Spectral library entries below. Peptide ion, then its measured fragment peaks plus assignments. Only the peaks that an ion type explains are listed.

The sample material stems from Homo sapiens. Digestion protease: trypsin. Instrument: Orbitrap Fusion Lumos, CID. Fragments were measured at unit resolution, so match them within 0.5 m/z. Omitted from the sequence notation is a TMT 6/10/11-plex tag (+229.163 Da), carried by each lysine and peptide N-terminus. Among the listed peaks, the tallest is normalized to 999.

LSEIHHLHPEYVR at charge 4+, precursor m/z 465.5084
332.33	999	y5(2+)
396.86	142	y9(3+)
405.36	70	b5(2+)
434.40	215	y10(3+)
437.19	343	y3
438.25	54	y3 M+1
474.12	88	b6(2+)
525.81	211	y8(2+)
530.42	196	b7(2+)
559.27	242	b3
560.23	46	b3 M+1
566.20	159	y4
567.28	55	y4 M+1
594.16	109	y9(2+)
598.97	602	b8(2+)
663.32	207	y5
664.31	76	y5 M+1
672.38	80	b4
800.27	67	y6
ID confidence: firm

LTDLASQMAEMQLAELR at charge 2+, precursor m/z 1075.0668
559.24	999	b3
560.10	113	b3 M+1
601.37	90	y5
672.43	237	b4
729.20	95	y6
743.34	235	b5
744.22	114	b5 M+1
830.37	240	b6
860.43	206	y7
940.50	108	b7-18
958.39	226	b7
989.53	112	y8
1060.42	182	y9
1066.15	164	parent-18(2+)
1089.53	173	b8
1160.48	164	b9
1191.62	262	y10
1192.55	122	y10 M+1
1289.59	315	b10
1319.58	141	y11
1406.53	517	y12
1420.63	114	b11
1477.57	283	y13
1548.67	160	b12
1590.62	782	y14
1591.68	347	y14 M+1
1705.70	88	y15
1806.72	289	y16
1861.84	156	b15
1862.76	103	b15 M+1
ID confidence: firm

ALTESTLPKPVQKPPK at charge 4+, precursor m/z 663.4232
376.28	385	y1
386.23	187	a2
414.25	125	b2
455.22	115	y2-18
473.33	186	y2
515.28	107	b3
569.51	999	y9(3+)
607.14	144	y10(3+)
626.61	444	y7(2+)
644.29	279	b4
645.29	113	b4 M+1
694.56	313	b13(3+)
700.26	249	b9(2+)
746.79	130	y14(3+)
759.31	108	b15(3+)
784.42	124	y15(3+)
814.36	247	b6-18
832.32	962	b6
853.74	728	y9(2+)
927.46	259	y4 or b7-18
945.46	282	b7
ID confidence: firm